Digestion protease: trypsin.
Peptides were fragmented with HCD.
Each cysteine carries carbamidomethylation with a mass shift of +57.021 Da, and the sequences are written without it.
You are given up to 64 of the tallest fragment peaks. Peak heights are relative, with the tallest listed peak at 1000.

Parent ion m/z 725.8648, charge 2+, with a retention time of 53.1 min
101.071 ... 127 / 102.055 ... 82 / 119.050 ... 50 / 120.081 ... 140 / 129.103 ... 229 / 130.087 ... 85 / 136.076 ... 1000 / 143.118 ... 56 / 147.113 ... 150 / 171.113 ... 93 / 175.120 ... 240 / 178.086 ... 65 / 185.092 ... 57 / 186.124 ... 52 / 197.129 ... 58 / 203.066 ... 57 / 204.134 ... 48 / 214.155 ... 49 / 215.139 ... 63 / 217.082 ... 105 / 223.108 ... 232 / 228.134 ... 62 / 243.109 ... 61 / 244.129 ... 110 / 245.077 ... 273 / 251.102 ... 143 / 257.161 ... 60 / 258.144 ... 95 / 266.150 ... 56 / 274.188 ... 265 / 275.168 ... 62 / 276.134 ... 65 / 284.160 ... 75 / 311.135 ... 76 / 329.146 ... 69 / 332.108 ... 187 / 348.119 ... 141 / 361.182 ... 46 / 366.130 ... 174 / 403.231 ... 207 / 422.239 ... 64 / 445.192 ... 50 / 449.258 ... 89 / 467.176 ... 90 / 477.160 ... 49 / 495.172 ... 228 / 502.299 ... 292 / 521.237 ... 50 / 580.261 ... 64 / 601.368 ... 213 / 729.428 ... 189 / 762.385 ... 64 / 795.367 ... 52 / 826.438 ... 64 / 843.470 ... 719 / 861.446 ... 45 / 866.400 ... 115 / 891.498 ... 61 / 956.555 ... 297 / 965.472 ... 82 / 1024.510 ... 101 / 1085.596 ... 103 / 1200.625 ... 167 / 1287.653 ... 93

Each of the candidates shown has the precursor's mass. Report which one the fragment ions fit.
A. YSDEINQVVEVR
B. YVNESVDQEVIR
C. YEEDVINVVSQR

Answer: A

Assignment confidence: 99%
Peak assignments: [(101.071, "Imm-Q"), (102.055, "Imm-E"), (136.076, "Imm-Y"), (175.120, "y1"), (203.066, "internal-SD"), (217.082, "internal-DE-CO"), (223.108, "a2"), (228.134, "internal-IN"), (243.109, "internal-NQ"), (245.077, "internal-DE"), (251.102, "b2"), (257.161, "y2-NH3"), (274.188, "y2"), (332.108, "internal-SDE"), (348.119, "b3-H2O"), (366.130, "b3"), (403.231, "y3"), (422.239, "y7^2"), (445.192, "internal-SDEI"), (467.176, "a4"), (477.160, "b4-H2O"), (495.172, "b4"), (502.299, "y4"), (601.368, "y5"), (729.428, "y6"), (826.438, "y7-NH3"), (843.470, "y7"), (956.555, "y8"), (1085.596, "y9"), (1200.625, "y10"), (1287.653, "y11")]